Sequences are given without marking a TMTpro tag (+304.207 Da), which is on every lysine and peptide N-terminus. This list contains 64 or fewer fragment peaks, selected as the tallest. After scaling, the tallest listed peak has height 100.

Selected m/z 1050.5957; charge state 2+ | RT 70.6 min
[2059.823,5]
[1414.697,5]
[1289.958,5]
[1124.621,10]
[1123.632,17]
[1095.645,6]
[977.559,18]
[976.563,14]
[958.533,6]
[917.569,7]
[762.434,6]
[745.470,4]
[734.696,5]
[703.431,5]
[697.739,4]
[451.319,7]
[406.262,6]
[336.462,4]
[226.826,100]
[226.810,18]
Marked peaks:
mz,ion
451.319,y1 +K
977.559,y6
1124.621,y7 +F
406.262,b1 +T
762.434,b4 +VQE
976.563,b6 +TL
1123.632,b7 +F
Peptide call: TVQETLFPETQAK
Match confidence: 90%
Chemical formula: C82[13C]14H156N18[15N]4O29
Theoretical neutral mass: 2099.1760 Da
Share of listed intensity explained: 31%
Cleavages seen: 5 of 12
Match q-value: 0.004
From protein: Sigma factor sigB regulation protein rsbU (rsbU, Q6MKI6)
Residues: 370-382
Precursor neutral mass: 2099.177 Da
Residues the ladder does not order: V2-E4, T5-L6, P8-A12

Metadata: The sample originates from Bdellovibrio bacteriovorus HD100. Experimental condition: strain: HD100 and K-12 MG1655; material: cell pellet; genotype: wild type; medium: Ca/HEPES buffer. Digestion was done with trypsin. For these measurements the instrument was Orbitrap Fusion Lumos.